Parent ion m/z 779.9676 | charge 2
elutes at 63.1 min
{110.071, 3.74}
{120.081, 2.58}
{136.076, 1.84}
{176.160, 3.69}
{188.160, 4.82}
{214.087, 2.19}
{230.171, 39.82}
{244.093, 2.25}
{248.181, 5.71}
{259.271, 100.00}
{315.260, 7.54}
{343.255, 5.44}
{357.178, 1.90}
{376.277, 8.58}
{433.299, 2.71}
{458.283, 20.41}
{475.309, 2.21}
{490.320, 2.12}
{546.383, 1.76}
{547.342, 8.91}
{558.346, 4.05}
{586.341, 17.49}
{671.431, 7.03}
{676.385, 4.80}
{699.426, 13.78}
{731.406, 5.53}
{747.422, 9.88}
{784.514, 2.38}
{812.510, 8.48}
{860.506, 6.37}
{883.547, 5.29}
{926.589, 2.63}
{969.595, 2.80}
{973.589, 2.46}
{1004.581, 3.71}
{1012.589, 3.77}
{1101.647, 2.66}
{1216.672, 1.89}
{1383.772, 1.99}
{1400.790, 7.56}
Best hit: [+229.1629]-IDQLIAEGNK[+229.1629]
Conf.: 99%
Matched intensity: 54%
Bonds covered: 9 of 9
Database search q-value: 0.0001
Taxon: Bacillus subtilis
Order taken from the database: none
Peak labels: y1 (376.28) | y2 (490.32) | y3 (547.34) | y4 (676.39) | y5 (747.42) | y6 (860.51) | y7 (973.59) | y8 (1101.65) | y9 (1216.67) | b1 (343.26) | b2 (458.28) | b3 (586.34) | b4 (699.43) | b5 (812.51) | b6 (883.55) | b7 (1012.59) | a1 (315.26) | a3 (558.35) | a4 (671.43) | a5 (784.51) | internal DQL (357.18) | tag ion (230.17)

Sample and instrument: In terms of species, the sample is from Bacillus subtilis PY79. Sample conditions: strain: PY79; material: mature spores; extract: high pH reversed-phase peptide fraction; fraction: 4. Peptides were generated by digestion with trypsin. The mass spectrometer was Orbitrap Fusion.